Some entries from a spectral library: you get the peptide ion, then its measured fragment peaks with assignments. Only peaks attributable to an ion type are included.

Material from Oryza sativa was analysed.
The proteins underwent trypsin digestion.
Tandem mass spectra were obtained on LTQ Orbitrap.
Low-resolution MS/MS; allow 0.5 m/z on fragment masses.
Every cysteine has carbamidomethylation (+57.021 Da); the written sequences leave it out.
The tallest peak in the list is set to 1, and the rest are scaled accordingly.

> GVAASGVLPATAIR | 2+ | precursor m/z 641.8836
> 628.4 ... 1.00 y6
> 741.5 ... 0.68 y7
> 542.3 ... 0.28 b7
> 984.5 ... 0.24 y10
> 632.7 ... 0.23 prec-H2O^2
> 897.7 ... 0.20 y9
> 655.3 ... 0.18 b8
> 840.5 ... 0.16 y8
> 386.2 ... 0.08 b5
> 1055.7 ... 0.03 y11
> 359.3 ... 0.02 y3
> 288.2 ... 0.02 y2
> 368.2 ... 0.02 b5-H2O
> 805.6 ... 0.02 b10-H2O
Posterior probability: 99%

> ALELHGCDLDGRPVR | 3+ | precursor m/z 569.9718
> 641.5 ... 1.00 y11^2
> 292.7 ... 0.90 y5^2
> 698.1 ... 0.46 y12^2
> 406.9 ... 0.37 y7^2
> 762.3 ... 0.34 y13^2
> 508.7 ... 0.20 y13^3
> 1124.3 ... 0.18 b10
> 465.8 ... 0.17 y12^3
> 428.1 ... 0.16 y11^3
> 896.3 ... 0.14 b8
> 753.4 ... 0.14 y13-H2O^2 or a7
> 1125.4 ... 0.13 b10 13C
> 546.4 ... 0.11 y14^3 or b5-H2O
> 371.3 ... 0.08 y3
> 584.4 ... 0.06 y5
> 314.1 ... 0.04 b3
Posterior probability: 99%

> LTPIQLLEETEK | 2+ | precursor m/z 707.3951
> 600.5 ... 1.00 y10^2
> 1199.6 ... 0.20 y10
> 989.8 ... 0.09 y8
> 861.5 ... 0.07 y7
> 748.4 ... 0.06 y6
> 635.3 ... 0.06 y5
> 698.4 ... 0.05 prec-H2O^2
> 779.4 ... 0.03 b7
> 506.4 ... 0.03 y4
> 650.9 ... 0.02 y11^2
> 648.6 ... 0.02 b6-H2O
> 1200.6 ... 0.02 y10 13C
> 780.4 ... 0.02 b7 13C
Posterior probability: 99%

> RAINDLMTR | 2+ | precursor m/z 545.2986
> 570.4 ... 1.00 b5
> 520.4 ... 0.89 y4
> 571.4 ... 0.21 b5 13C
> 521.4 ... 0.15 y4 13C
> 814.4 ... 0.15 b7
> 933.4 ... 0.12 y8
> 683.4 ... 0.09 b6
> 553.3 ... 0.08 b5-NH3
> 815.5 ... 0.05 b7 13C
> 897.5 ... 0.05 b8-H2O
> 175.1 ... 0.04 y1
> 934.4 ... 0.04 y8 13C
> 862.5 ... 0.03 y7
> 554.3 ... 0.03 b5-NH3 13C
> 438.3 ... 0.03 b4-NH3
> 635.3 ... 0.03 y5
> 684.5 ... 0.02 b6 13C
> 749.4 ... 0.02 y6
> 898.6 ... 0.02 b8-H2O 13C
> 845.5 ... 0.02 y7-NH3
> 797.4 ... 0.02 b7-NH3
Posterior probability: 99%